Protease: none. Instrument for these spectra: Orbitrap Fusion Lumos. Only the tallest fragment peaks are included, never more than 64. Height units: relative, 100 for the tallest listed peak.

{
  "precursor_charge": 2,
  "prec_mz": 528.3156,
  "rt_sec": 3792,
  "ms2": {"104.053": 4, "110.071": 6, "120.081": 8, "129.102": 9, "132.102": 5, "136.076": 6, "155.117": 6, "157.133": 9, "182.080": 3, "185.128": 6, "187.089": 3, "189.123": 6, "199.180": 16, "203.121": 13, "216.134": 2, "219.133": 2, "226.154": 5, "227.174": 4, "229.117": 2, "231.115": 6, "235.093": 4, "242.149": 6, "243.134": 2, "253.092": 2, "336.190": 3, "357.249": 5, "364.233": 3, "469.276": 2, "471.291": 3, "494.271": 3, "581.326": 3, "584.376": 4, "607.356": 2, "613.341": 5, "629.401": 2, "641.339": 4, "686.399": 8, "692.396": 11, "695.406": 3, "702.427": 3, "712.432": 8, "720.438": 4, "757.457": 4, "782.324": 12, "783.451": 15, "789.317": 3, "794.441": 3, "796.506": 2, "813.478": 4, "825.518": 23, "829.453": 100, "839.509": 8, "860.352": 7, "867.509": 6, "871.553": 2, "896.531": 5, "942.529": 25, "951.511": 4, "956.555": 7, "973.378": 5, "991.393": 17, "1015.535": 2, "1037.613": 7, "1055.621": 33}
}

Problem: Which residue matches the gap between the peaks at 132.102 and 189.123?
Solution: The distance between the peaks is 57.021, which fits the residue mass of glycine (G), 57.021.

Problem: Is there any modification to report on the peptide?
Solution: No modifications to list.

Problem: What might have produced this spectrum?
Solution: LLHDKLFGL, probability 0.99

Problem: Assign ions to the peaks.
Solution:
110.071: Imm-H
120.081: Imm-F
132.102: y1
189.123: y2
199.180: a2
227.174: b2
253.092: int(HD)
336.190: y3
364.233: b3
494.271: int(LHDK)
607.356: b5
692.396: y6
702.427: b6-H2O
720.438: b6
829.453: y7
839.509: a7
867.509: b7
942.529: y8
1055.621: p

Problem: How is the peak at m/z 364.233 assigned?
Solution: m/z 364.233 is due to b3, that is, the first 3 residues (LLH), charge 1+.

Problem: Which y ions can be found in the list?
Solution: y1, y2, y3, y6, y7 and y8.

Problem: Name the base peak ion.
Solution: m/z 829.453 corresponds to y7, i.e. the last 7 residues (HDKLFGL), charge 1+.

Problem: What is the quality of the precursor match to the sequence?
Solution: Using the theoretical m/z of 528.3160, one obtains an error of -0.8 ppm.